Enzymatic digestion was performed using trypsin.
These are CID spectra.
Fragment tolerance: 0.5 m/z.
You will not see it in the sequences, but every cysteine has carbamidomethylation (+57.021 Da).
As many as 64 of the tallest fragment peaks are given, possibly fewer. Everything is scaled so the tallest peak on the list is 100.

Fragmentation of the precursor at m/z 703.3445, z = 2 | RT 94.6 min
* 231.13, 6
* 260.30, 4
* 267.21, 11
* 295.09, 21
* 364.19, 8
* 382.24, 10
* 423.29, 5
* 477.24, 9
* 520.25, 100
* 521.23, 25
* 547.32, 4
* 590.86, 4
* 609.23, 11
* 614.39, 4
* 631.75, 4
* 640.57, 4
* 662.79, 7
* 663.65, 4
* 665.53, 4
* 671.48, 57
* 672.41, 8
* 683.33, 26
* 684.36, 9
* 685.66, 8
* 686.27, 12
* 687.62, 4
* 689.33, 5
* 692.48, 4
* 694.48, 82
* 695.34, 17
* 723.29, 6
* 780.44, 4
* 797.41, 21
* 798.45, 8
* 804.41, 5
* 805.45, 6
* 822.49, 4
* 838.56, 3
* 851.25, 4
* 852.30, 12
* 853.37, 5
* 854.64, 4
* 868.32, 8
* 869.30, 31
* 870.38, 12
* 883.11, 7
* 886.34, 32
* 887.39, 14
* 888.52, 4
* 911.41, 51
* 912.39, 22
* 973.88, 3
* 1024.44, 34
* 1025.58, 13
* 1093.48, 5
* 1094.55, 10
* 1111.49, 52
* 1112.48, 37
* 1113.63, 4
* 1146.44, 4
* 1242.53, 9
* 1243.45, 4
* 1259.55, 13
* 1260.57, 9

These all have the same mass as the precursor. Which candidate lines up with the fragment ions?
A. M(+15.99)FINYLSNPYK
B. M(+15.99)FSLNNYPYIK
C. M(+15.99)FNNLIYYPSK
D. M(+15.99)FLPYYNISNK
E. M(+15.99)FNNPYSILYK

B = M(+15.99)FSLNNYPYIK. Ion matches (b and y): 6 for A, 15 for B, 5 for C, 3 for D and 6 for E.

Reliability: 99%
Marked peaks:
* 260.30 = y2 +IK
* 423.29 = y3 +Y
* 520.25 = y4 +P
* 683.33 = y5 +Y
* 797.41 = y6 +N
* 911.41 = y7 +N
* 1024.44 = y8 +L
* 1111.49 = y9 +S
* 295.09 = b2 +M(+15.99)F
* 382.24 = b3 +S
* 609.23 = b5 +LN
* 723.29 = b6 +N
* 886.34 = b7 +Y
* 1146.44 = b9 +PY
* 1259.55 = b10 +I
* 780.44 = y6-NH3
* 1093.48 = y9-H2O
* 1094.55 = y9-NH3
* 364.19 = b3-H2O
* 477.24 = b4-H2O
* 868.32 = b7-H2O
* 869.30 = b7-NH3
* 1242.53 = b10-NH3
* 267.21 = a2
* 694.48 = precursor-H2O^2+
* 521.23 = y4 13C
* 684.36 = y5 13C
* 798.45 = y6 13C
* 870.38 = b7-NH3 13C
* 887.39 = b7 13C
* 912.39 = y7 13C
* 1025.58 = y8 13C
* 1112.48 = y9 13C
* 1243.45 = b10-NH3 13C
* 1260.57 = b10 13C